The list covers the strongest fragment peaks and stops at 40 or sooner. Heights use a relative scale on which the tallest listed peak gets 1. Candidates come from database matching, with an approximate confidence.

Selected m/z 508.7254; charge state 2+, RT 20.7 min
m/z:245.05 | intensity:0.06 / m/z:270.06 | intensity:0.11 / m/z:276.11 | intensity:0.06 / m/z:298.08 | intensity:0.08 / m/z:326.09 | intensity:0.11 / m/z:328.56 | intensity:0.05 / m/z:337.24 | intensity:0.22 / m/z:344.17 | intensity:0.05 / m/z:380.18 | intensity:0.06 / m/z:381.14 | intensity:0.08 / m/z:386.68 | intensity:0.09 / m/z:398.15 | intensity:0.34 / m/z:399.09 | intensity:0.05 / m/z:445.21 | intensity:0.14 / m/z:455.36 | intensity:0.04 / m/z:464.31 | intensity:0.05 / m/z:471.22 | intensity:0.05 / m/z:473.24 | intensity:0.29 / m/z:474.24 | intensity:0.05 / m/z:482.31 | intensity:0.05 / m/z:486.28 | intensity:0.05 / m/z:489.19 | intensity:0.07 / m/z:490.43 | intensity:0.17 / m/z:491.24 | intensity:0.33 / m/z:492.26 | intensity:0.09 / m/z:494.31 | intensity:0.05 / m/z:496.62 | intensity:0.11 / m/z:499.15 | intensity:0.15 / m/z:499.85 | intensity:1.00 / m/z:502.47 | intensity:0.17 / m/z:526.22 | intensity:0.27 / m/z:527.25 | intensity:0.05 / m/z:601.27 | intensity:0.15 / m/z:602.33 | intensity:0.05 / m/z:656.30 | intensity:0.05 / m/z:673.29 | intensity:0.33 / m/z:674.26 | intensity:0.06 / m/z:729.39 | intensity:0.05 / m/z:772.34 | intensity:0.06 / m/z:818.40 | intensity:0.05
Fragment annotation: 270.06 -> y2 +NH; 398.15 -> y3 +Q; 526.22 -> y4 +Q; 673.29 -> y5 +F; 337.24 -> y5^2; 772.34 -> y6 +V; 386.68 -> y6^2; 245.05 -> b2 +ED; 344.17 -> b3 +V; 491.24 -> b4 +F; 380.18 -> y3-H2O; 381.14 -> y3-NH3; 656.30 -> y5-NH3; 326.09 -> b3-H2O; 473.24 -> b4-H2O; 601.27 -> b5-H2O; 729.39 -> b6-H2O; 499.85 -> precursor-H2O^2; 399.09 -> y3 isotope; 474.24 -> b4-H2O isotope; 492.26 -> b4 isotope; 527.25 -> y4 isotope; 674.26 -> y5 isotope
Rank 1: EDVFQQNH (prob. 0.99)
Modified residues: none | Molecular formula: C43H61N13O16 | Calculated monoisotopic mass: 1015.4359 Da | Precursor error: +0.3 ppm | Explained intensity: 74% | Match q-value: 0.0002 | Neutral mass: 1015.436 Da | Cleavage: one end was not made by the enzyme | Order not fixed by the main ion series: E1-D2, N7-H8

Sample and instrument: Experimental condition: run type: standard; material: synthetic tryptic peptide pool. The fragmentation method was CID, and the measurements were made on Orbitrap Fusion ETD. Fragment tolerance: 0.5 m/z. The peptides are synthetic standards.